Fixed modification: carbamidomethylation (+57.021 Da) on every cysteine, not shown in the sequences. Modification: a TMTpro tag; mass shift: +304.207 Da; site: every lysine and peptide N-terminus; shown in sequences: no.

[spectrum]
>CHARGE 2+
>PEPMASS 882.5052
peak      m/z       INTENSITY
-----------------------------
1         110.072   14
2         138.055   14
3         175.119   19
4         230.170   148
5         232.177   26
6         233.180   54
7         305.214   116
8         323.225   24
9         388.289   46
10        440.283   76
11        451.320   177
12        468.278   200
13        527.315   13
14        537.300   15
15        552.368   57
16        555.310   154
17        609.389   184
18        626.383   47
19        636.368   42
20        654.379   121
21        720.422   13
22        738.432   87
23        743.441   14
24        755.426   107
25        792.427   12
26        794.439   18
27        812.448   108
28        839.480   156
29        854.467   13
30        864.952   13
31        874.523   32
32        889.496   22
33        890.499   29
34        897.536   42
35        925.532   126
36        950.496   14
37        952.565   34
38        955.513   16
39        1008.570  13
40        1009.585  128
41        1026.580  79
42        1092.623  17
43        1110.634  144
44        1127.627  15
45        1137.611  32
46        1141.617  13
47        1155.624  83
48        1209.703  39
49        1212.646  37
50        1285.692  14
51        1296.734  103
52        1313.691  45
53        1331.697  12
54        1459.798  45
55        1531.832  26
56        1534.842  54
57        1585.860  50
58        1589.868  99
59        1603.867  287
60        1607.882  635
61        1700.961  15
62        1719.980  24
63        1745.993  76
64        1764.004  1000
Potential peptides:
- YSVTGLTEGTK (high)
Formula: C66[13C]14H132N14[15N]4O25; Mass error: -0.2 ppm; Bonds covered: 10 of 10; Protein: Titin (TTN, A0A9F5I8Y1); Measured neutral mass: 1762.996 Da; Stretches of unproven order: none
Peak assignments:
| m/z | ion |
|---|---|
| 451.32 | y(1)+ |
| 552.37 | y(2)+ |
| 609.39 | y(3)+ |
| 738.43 | y(4)+ |
| 839.48 | y(5)+ |
| 952.57 | y(6)+ |
| 1009.59 | y(7)+ |
| 1110.63 | y(8)+ |
| 1209.70 | y(9)+ |
| 1296.73 | y(10)+ |
| 468.28 | b(1)+ |
| 555.31 | b(2)+ |
| 654.38 | b(3)+ |
| 755.43 | b(4)+ |
| 812.45 | b(5)+ |
| 925.53 | b(6)+ |
| 1026.58 | b(7)+ |
| 1155.62 | b(8)+ |
| 1212.65 | b(9)+ |
| 1313.69 | b(10)+ |
| 720.42 | y(4)-H2O+ |
| 1092.62 | y(8)-H2O+ |
| 537.30 | b(2)-H2O+ |
| 636.37 | b(3)-H2O+ |
| 794.44 | b(5)-H2O+ |
| 1008.57 | b(7)-H2O+ |
| 1137.61 | b(8)-H2O+ |
| 440.28 | a(1)+ |
| 527.32 | a(2)+ |
| 626.38 | a(3)+ |
| 897.54 | a(6)+ |
| 1127.63 | a(8)+ |
| 1285.69 | a(10)+ |
| 1764.00 | prec+ |
| 305.21 | tag ion |

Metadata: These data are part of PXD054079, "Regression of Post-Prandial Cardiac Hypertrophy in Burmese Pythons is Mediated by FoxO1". Source species: Python bivittatus. Sample conditions: material: heart ventricle tissue; mixed: pooled feeding timepoints (TMT multiplex). Proteolysis was carried out with trypsin. The mass spectrometer was Q Exactive HF-X. Note that fragments of known charge are reported as if singly charged.